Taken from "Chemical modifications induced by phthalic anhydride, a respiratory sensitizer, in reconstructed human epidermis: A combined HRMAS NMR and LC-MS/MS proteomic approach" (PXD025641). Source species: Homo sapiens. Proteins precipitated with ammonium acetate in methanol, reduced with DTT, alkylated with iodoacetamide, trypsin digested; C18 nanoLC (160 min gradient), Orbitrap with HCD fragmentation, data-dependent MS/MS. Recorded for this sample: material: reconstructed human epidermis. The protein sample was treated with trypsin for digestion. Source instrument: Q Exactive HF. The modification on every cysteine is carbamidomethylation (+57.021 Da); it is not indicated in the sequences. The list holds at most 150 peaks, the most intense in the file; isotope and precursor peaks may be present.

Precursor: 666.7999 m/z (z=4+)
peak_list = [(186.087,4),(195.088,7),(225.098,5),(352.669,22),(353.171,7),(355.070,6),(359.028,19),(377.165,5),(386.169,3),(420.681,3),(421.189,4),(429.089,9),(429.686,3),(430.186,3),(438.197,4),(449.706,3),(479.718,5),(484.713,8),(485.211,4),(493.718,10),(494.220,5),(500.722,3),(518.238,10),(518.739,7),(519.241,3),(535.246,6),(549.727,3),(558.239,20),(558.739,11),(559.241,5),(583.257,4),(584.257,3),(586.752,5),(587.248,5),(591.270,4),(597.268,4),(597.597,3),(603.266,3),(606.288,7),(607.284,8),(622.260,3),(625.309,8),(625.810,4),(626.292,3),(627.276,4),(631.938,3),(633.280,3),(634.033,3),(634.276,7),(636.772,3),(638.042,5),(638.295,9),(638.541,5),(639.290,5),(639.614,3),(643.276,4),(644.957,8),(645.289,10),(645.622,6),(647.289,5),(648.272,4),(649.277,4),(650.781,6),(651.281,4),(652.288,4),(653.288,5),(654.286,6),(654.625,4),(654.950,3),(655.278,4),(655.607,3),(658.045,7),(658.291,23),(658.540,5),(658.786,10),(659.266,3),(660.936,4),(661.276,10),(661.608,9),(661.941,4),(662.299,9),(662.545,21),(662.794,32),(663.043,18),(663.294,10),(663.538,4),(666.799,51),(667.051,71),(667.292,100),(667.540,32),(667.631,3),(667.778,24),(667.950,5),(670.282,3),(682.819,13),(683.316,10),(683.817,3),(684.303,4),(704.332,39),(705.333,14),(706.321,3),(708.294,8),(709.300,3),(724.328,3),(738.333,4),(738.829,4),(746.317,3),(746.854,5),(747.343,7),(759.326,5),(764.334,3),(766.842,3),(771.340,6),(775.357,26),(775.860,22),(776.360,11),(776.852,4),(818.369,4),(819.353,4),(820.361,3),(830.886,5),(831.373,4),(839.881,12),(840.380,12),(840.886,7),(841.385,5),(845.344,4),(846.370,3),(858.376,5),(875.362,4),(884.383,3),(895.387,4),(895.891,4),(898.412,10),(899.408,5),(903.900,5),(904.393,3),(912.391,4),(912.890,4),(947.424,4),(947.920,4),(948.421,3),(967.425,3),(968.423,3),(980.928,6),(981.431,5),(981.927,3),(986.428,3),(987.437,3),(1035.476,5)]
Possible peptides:
  DSSRHSTSQEGQDTIHGHPGSSSGGR, probability 99%
Mods: none | Calculated monoisotopic mass: 2663.1669 Da | Intensity explained: 61% | Bond coverage: 15 of 25 | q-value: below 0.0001 | Protein match: Filaggrin (FLG, P20930) | Location: 2448-2473 | Protein's organism: Homo sapiens | Measured neutral mass: 2663.170 Da
Marked peaks: precursor 4+ isotope at 667.051; precursor 4+ at 666.799; y8 at 704.332; precursor-NH3 4+ isotope at 662.794; y16 2+ at 775.357; y16 2+ isotope at 775.860; y8 2+ at 352.669; precursor-NH3 4+ at 662.545; b10 2+ at 558.239; precursor-NH3 4+ 2nd isotope at 663.043; y8 isotope at 705.333; y14 2+ at 682.819; y17 2+ at 839.881; y17 2+ isotope at 840.380; y16 2+ 2nd isotope at 776.360; b10 2+ isotope at 558.739; b9 2+ at 493.718; y10 at 898.412; y11 2+ at 518.238; precursor-NH3 4+ 3rd isotope at 663.294; y14 2+ isotope at 683.316; precursor-H2O 4+ at 662.299; y25 4+ isotope at 638.295; b13 2+ at 708.294; y7 at 607.284; y13 2+ at 625.309; b9-H2O 2+ at 484.713; y11 2+ isotope at 518.739; y8 2+ isotope at 353.171; b5 3+ at 195.088; y17 2+ 2nd isotope at 840.886; b18 2+ at 980.928; b7 at 771.340; b12 2+ at 650.781; b18 3+ at 654.286; y18 2+ at 903.900; b8 at 858.376; y17 2+ 3rd isotope at 841.385; b9 2+ isotope at 494.220; y10 isotope at 899.408; b11 2+ at 586.752; y25 4+ 2nd isotope at 638.541; b18 2+ isotope at 981.431; y15 2+ at 746.854; int HS at 225.098; b7-H2O 2+ at 377.165; y11 at 1035.476; y17-H2O 2+ at 830.886; b10 2+ 2nd isotope at 559.241; y25 4+ at 638.042; y13 2+ isotope at 625.810; y19 2+ at 947.424; y17-NH3 2+ at 831.373; b17 2+ at 912.391; b5 at 583.257; b6-H2O at 652.288; b18 3+ isotope at 654.625; y15-NH3 2+ at 738.333; y18-NH3 2+ at 895.387; int GQ at 186.087; b9-H2O 2+ isotope at 485.211; y18-NH3 2+ isotope at 895.891; b16-NH3 2+ at 875.362; y19 2+ isotope at 947.920; b12 2+ isotope at 651.281; y15-NH3 2+ isotope at 738.829; b17 2+ isotope at 912.890; b8 2+ at 429.686; y19 2+ 2nd isotope at 948.421; b8 2+ isotope at 430.186; y16-NH3 2+ at 766.842; y11 2+ 2nd isotope at 519.241; b9 at 986.428; y10 2+ at 449.706; b9 isotope at 987.437; b5 isotope at 584.257; b6 at 670.282; b18 2+ 2nd isotope at 981.927; y14 2+ 2nd isotope at 683.817; y18 2+ isotope at 904.393; b7 2+ at 386.169; b8-H2O 2+ at 420.681; b10-NH3 2+ at 549.727